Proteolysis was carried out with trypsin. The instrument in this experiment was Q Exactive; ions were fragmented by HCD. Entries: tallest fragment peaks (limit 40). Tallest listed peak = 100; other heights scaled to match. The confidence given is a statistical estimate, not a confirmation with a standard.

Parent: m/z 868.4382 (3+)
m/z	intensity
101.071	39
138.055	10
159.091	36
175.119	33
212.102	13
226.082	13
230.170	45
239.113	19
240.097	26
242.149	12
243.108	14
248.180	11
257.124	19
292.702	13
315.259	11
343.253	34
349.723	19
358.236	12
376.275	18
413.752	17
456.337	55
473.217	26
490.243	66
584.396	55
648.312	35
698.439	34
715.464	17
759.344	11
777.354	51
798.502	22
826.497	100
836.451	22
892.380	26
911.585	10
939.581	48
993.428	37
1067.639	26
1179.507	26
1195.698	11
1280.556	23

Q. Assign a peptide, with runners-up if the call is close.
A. (+229.16)-LLQNQIQQQTWTDEGTPSMR
Confidence: 99%

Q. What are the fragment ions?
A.
y1	175.119
y4	490.243
y6	648.312
y7	777.354
y8	892.380
y9	993.428
y10	1179.507
y11	1280.556
b1	343.253
b2	456.337
b3	584.396
b4	698.439
b5	826.497
b6	939.581
b7	1067.639
b8	1195.698
y4-NH3	473.217
y7-H2O	759.344
a1	315.259
a5	798.502
a6	911.585
internal LQ	242.149
internal QN	243.108
internal QQ	257.124
Q immonium	101.071
W immonium	159.091
intact tag	230.170